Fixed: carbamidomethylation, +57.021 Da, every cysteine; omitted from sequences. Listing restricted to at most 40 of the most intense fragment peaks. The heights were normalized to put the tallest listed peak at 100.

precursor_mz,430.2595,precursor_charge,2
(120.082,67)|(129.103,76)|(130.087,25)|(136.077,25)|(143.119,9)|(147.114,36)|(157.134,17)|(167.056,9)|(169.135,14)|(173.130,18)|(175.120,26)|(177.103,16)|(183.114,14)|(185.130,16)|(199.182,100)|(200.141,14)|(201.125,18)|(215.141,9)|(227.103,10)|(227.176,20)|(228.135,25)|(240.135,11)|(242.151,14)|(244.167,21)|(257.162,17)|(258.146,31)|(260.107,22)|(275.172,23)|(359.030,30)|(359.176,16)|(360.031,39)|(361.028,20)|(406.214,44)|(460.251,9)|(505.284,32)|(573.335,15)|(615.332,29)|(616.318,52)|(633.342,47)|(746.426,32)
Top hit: LLQVMQK, 98%
Modified residues: none | Calculated monoisotopic mass: 858.4997 Da | Explained intensity: 59% | Bond coverage: 6 of 6
Peak annotations: y(1) = 147.114 | y(2) = 275.172 | y(3) = 406.214 | y(4) = 505.284 | y(5) = 633.342 | y(6) = 746.426 | b(2) = 227.176 | y(1)-H2O = 129.103 | y(1)-NH3 = 130.087 | y(2)-H2O = 257.162 | y(2)-NH3 = 258.146 | y(5)-NH3 = 616.318 | a(2) = 199.182 | int(QV-CO) = 200.141 | int(QV) = 228.135 | int(LQ) = 242.151 | int(MQ) = 260.107 | int(QVM) = 359.176

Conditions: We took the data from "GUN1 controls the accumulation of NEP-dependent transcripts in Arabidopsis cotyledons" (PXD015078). Sampled organism(s): Arabidopsis thaliana. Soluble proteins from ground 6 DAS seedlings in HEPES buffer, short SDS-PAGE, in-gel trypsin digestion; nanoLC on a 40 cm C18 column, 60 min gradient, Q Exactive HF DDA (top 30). Recorded for this sample: strain: Col-0; genotype: wild type; material: seedlings (cotyledons); treatment: lincomycin; time: 6 days after sowing; extract: soluble protein fraction. Enzymatic digestion was performed using trypsin.